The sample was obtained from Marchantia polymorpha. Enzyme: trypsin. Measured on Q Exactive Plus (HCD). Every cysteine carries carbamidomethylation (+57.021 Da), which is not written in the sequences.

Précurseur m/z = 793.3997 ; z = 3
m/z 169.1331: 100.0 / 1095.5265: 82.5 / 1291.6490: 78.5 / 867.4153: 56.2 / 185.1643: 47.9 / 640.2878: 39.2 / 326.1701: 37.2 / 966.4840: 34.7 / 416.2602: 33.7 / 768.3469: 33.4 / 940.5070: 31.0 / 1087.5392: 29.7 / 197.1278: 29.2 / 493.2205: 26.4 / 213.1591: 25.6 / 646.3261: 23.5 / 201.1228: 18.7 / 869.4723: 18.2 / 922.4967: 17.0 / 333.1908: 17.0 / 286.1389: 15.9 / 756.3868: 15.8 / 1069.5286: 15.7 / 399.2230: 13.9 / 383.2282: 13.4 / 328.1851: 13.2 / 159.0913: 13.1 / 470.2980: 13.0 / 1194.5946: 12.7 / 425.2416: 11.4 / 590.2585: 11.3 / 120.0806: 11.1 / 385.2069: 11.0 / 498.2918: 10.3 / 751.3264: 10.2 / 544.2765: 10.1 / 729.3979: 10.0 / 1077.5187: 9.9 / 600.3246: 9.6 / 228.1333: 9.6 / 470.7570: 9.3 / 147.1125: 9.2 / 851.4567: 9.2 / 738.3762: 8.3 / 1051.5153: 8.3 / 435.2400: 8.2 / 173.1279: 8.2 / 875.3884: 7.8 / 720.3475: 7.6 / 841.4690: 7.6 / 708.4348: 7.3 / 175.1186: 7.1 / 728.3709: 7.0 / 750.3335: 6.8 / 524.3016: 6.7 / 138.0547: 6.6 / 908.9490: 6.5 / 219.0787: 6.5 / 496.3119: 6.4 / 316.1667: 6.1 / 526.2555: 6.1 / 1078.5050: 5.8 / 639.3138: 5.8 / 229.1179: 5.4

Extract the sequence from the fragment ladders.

Converting the precursor at m/z 793.3997 (3+) to neutral mass gives 2377.177 Da.

Stepping through the y ions from the C-terminus, beginning from water plus a proton (19.018):
y1 147.1125: +128.0947 = K
y2 333.1908: +186.0783 = W
y3 493.2205: +160.0297 = C(+57.02)
y4 640.2878: +147.0673 = F
y5 768.3469: +128.0591 = Q
y6 867.4153: +99.0684 = V
y7 966.4840: +99.0687 = V
y8 1095.5265: +129.0425 = E
y9 1194.5946: +99.0681 = V
y10 1291.6490: +97.0544 = P
Gap from the last y ion to MH+: 1086.54 = a gap (residues unknown)

From a start of one proton (1.007), the b ions read from the N-terminal end:
b2 213.1591: +212.1518 = a gap, perhaps L/I + V
b3 328.1851: +115.0260 = D
b4 385.2069: +57.0218 = G
b5 498.2918: +113.0849 = L/I
b? 756.3868: +258.0950 = maybe E + E
b? 869.4723: +113.0855 = L/I
b? 940.5070: +71.0347 = A
b? 1087.5392: +147.0322 = M(+15.99)

The steps fix <212.1518>DGL<258.0950>LAM[Oxidation]PVEVVQFCWK, where a mass stands for residues that they leave open. Each L may be isoleucine.

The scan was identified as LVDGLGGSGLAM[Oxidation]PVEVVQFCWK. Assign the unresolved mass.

- LV: calculated 212.152, observed 212.1518
- GGSG: calculated 258.096, observed 258.0950
Total: 2377.181 Da calculated, 2377.177 Da from the precursor.

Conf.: almost certain, 99%
Annotated peaks:
mz,ion
147.1125,y1
333.1908,y2
493.2205,y3
640.2878,y4
768.3469,y5
867.4153,y6
966.4840,y7
1095.5265,y8
1194.5946,y9
1291.6490,y10
646.3261,y10²⁺
213.1591,b2
328.1851,b3
385.2069,b4
498.2918,b5
756.3868,b9
869.4723,b10
940.5070,b11
1087.5392,b12
316.1667,y2-NH3
751.3264,y5-NH3
1077.5187,y8-H2O
1078.5050,y8-NH3
738.3762,b9-H2O
851.4567,b10-H2O
922.4967,b11-H2O
1069.5286,b12-H2O
185.1643,a2
470.2980,a5
169.1331,PV-CO internal
197.1278,PV internal
201.1228,VE-CO internal
219.0787,AM[Oxidation] internal
228.1333,VQ internal
229.1179,VE internal
286.1389,DGL internal
326.1701,PVE internal
425.2416,PVEV internal
120.0806,immonium F
159.0913,immonium W